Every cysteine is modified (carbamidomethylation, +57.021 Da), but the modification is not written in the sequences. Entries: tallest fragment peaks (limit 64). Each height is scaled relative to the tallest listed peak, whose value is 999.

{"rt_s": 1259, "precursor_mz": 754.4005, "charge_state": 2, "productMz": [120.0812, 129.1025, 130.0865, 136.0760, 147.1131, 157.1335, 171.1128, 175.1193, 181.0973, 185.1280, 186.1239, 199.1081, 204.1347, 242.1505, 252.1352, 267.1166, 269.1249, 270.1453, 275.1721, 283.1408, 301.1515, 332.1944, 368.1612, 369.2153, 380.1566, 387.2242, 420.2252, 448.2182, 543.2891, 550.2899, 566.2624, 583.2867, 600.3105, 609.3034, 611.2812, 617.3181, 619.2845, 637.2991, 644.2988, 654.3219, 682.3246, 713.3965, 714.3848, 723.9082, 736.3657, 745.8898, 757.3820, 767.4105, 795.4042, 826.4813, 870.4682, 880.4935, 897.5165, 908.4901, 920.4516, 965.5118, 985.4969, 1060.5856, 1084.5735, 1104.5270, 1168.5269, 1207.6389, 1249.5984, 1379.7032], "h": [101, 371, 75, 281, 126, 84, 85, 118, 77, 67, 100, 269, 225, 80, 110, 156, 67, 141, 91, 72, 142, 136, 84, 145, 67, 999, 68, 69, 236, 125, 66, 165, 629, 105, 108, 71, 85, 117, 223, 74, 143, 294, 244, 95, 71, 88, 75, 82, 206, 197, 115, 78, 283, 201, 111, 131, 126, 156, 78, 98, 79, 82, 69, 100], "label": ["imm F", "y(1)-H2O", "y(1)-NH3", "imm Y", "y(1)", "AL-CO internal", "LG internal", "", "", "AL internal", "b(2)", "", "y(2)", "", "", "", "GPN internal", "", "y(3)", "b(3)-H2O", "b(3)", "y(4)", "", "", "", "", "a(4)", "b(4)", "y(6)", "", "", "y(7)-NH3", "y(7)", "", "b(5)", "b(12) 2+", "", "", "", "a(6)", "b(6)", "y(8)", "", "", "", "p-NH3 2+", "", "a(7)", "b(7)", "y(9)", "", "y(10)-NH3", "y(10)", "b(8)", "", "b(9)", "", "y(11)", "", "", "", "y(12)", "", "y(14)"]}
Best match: KGDFYALLGPNGAGK - 99%
Chemical formula: C69H106N18O20
Precursor mass error: +2.2 ppm
Share of listed intensity explained: 57%
Cleavages seen: 13 of 14
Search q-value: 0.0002
Protein match: ABC transporter, ATP-binding protein (VC_0589, Q9KUD3)
Location: 29-43
Species: Vibrio cholerae
Neutral mass: 1506.786 Da

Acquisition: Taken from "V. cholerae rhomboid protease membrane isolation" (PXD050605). The specimen is from Vibrio cholerae O1 biovar El Tor str. N16961. Recorded for this sample: strain: N16961; material: membrane fraction; fraction: gel band 10. Protease for the digest: trypsin. The instrument used was Orbitrap Fusion Lumos.